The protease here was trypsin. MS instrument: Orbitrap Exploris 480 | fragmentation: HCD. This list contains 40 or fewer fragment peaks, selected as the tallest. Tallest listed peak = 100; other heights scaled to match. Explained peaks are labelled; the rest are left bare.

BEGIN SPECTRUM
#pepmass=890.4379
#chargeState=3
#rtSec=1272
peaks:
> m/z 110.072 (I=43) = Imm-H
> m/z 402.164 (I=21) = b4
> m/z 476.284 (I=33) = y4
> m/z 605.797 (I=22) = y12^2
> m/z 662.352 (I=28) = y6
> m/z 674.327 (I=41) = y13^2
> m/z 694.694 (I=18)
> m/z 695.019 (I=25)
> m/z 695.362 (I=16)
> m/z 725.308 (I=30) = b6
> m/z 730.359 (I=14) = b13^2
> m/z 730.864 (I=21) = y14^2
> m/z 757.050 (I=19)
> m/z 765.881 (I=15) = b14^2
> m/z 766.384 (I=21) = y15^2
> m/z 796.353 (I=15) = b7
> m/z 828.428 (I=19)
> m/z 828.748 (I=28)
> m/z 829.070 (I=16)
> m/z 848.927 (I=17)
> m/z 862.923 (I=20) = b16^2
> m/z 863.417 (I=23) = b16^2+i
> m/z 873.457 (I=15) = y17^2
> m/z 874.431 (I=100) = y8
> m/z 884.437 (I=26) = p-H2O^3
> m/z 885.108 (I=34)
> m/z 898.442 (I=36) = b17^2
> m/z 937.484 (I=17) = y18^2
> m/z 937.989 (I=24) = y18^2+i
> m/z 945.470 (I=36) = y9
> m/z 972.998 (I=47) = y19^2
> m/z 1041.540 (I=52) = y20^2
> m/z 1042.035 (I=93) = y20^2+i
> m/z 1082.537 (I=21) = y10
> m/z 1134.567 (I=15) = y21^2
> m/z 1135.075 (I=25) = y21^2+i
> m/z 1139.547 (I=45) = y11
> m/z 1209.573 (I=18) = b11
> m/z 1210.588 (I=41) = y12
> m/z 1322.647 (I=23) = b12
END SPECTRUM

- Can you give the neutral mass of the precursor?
  Multiplying (m/z − 1.00728) by 3 gives a neutral mass of 2668.292 Da.

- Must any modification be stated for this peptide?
  Nope.

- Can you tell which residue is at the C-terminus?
  R (arginine).

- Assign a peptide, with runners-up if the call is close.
  ADNTWHAQTLALHAGHAPDADTLSR (prob. 99%)

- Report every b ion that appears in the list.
  b4, b6, b7, b11, b12, b13, b14, b16 and b17.